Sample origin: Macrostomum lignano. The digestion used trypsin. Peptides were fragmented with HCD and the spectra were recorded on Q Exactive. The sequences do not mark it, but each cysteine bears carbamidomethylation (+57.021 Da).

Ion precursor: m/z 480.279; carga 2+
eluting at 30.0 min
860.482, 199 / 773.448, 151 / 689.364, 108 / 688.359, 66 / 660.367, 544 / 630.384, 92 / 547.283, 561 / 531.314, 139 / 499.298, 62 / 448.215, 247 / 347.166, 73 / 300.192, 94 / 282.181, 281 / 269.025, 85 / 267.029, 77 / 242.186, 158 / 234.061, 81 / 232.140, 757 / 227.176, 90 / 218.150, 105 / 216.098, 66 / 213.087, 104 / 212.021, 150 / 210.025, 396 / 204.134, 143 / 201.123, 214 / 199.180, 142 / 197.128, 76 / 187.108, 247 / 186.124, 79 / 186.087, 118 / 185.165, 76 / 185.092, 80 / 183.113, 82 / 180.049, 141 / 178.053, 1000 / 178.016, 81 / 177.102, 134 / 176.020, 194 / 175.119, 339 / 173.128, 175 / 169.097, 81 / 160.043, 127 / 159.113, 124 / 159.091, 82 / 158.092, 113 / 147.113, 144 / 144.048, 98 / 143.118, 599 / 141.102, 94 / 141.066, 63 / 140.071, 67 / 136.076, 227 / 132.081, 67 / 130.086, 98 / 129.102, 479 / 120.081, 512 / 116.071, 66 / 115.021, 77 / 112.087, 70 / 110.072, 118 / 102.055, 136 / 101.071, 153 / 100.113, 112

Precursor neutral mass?
In daltons, 958.543, from (m/z − 1.00728) × 2.

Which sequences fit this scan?
VSILVTDGR
Posterior probability: 0.99

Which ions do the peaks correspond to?
232.140 y2, 547.283 y5, 660.367 y6, 175.119 y1, 282.181 b3-H2O, 187.108 b2, 448.215 y4, 860.482 y8, 773.448 y7, 159.113 a2, 158.092 y1-NH3, 300.192 b3, 169.097 b2-H2O, 347.166 y3, 112.087 Imm-R-NH3, 216.098 y4-NH3²⁺

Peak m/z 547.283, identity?
The peak at m/z 547.283 belongs to y5, i.e. the last 5 residues (VTDGR), charge 1+.

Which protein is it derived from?
VWFA domain-containing protein (A0A1I8G8D6), residues 3562 to 3570 (shared; other genes: 3).

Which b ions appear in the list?
b2 and b3.

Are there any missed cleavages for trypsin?
No missed sites.